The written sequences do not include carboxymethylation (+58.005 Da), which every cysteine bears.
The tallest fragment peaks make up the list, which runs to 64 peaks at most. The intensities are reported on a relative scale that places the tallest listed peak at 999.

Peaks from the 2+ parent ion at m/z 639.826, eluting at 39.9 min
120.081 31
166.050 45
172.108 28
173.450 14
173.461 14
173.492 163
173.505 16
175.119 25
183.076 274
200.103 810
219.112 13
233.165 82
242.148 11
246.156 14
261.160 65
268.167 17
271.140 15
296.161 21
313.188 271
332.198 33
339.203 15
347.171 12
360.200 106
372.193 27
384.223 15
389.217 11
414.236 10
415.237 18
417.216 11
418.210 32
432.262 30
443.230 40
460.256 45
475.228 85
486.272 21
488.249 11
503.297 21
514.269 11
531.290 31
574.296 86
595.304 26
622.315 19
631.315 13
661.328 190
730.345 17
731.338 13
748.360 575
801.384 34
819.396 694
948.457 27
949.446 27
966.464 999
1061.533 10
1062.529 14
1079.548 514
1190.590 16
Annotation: y1 +R (175.119); y2 +A (246.156); y3 +N (360.200); y4 +D (475.228); y5 +V (574.296); y6 +S (661.328); y7 +S (748.360); y8 +A (819.396); y9 +F (966.464); y10 +I (1079.548); b2 +AQ (200.103); b3 +I (313.188); b4 +F (460.256); b5 +A (531.290); y7-H2O (730.345); y7-NH3 (731.338); y8-H2O (801.384); y9-H2O (948.457); y9-NH3 (949.446); y10-H2O (1061.533); y10-NH3 (1062.529); y11-NH3 (1190.590); y11-H2O²⁺ (595.304); b2-NH3 (183.076); b3-NH3 (296.161); b4-NH3 (443.230); b5-NH3 (514.269); a2 (172.108); a4 (432.262); a5 (503.297); precursor-NH3²⁺ (631.315); internal FA (219.112); internal IF-CO (233.165); internal QI (242.148); internal IF (261.160); internal IFA (332.198); internal QIF (389.217); imm(F) (120.081)
Top hit: AQIFASSVDNAR - firm
Modifications: none | Explained intensity: 92% | Source protein: Keratin 18 (KRT18, A0A5G2RBD3) | Neutral mass: 1277.637 Da | Order taken from the database: A1-Q2

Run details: organism=Sus scrofa. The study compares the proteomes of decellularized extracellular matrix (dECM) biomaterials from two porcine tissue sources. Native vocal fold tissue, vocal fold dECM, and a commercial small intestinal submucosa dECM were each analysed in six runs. Experimental condition: material: vocal fold; treatment: decellularized. The peptides come from proteins digested with trypsin. Measured on Orbitrap Fusion.